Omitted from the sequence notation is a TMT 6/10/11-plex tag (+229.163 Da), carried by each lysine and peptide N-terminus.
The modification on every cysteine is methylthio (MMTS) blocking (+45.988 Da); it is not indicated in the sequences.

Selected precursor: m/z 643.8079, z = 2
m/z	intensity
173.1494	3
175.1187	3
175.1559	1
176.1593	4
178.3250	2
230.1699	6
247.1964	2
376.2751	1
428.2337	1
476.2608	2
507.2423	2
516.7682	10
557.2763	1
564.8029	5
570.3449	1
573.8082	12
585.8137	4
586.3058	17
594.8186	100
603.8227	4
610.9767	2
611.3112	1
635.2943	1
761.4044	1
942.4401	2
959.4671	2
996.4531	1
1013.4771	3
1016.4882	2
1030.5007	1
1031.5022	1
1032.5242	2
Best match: S[Phospho]EERGPFR
P(correct): 98%
Mods: phosphorylation on S1; Formula: C49[13C]4H85N15[15N]O19P; Calculated mass: 1285.6019 Da; Share of listed intensity explained: 59%; Source protein: Striated muscle-specific serine/threonine-protein kinase (Speg, Q62407); Protein positions: 2361-2368; Species: Mus musculus
What each peak is: y1+ at 175.1187, tag ion at 230.1699, b2-H3PO4+ at 428.2337, y4+ at 476.2608, b3-H3PO4+ at 557.2763, p-H3PO4++ at 594.8186, p-NH3++ at 635.2943, y6+ at 761.4044

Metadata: This sample is of Mus musculus origin. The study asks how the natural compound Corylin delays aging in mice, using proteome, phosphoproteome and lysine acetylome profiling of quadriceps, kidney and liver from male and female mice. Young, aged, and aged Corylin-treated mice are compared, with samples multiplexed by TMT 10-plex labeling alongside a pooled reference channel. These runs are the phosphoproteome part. The proteins had been digested by trypsin. Source instrument: Orbitrap Fusion Lumos.